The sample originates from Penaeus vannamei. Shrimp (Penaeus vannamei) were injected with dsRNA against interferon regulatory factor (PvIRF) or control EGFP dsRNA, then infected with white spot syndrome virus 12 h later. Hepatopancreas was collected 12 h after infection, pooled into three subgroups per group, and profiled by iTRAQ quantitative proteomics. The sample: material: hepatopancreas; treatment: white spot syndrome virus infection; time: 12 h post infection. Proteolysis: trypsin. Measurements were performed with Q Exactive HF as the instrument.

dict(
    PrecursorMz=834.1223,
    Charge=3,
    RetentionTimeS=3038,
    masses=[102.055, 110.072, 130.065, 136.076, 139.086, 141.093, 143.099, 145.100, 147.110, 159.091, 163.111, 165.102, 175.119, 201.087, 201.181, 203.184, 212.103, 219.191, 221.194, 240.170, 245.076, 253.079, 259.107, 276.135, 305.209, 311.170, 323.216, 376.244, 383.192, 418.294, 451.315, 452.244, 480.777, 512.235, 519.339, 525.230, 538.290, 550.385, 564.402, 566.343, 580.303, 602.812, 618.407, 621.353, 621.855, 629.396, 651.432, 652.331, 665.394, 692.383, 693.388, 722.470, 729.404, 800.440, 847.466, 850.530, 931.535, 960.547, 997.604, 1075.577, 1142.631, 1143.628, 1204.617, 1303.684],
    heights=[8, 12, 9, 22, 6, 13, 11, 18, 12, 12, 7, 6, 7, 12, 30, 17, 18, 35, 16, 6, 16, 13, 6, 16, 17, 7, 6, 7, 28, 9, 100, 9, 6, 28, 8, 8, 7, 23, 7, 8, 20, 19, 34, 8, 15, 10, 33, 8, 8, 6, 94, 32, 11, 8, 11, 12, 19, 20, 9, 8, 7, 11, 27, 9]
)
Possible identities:
1. (itraq8)-M(ox)QLPGIDEVAEFQATVK(itraq8) (0.99)
Molecular formula: C97[13C]14H182N26[15N]2O34S
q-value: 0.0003
Protein: Putative myosin heavy chain, non-muscle-like (C7M84_023302, A0A3R7MQU7)
Position in protein: 36-52
Protein's organism: Penaeus vannamei
Measured neutral mass: 2499.345 Da
Order taken from the database: P4-G5, A10-E11
Peak identities:
| m/z | ion |
|---|---|
| 451.315 | y1 |
| 693.388 | b3 |
| 651.432 | y3 |
| 722.470 | y4 |
| 512.235 | int(PGIDE) |
| 383.192 | int(PGID) |
| 1204.617 | b8 |
| 550.385 | y2 |
| 960.547 | b6 |
| 580.303 | b2 |
| 850.530 | y5 |
| 847.466 | b5 |
| 629.396 | b3-CH4SO |
| 452.244 | b1 |
| 997.604 | y6 |
| 1303.684 | b9 |
| 1075.577 | b7 |
| 665.394 | a3 |
| 102.055 | immonium E |
Probably mixed in: (itraq8)-TIVPTDPNVILTEAYDK(itraq8), charge 3, m/z 833.14; its peaks: y2 566.343, b3 618.407, y3 729.404, y4 800.440, b6 931.535, b8 1142.631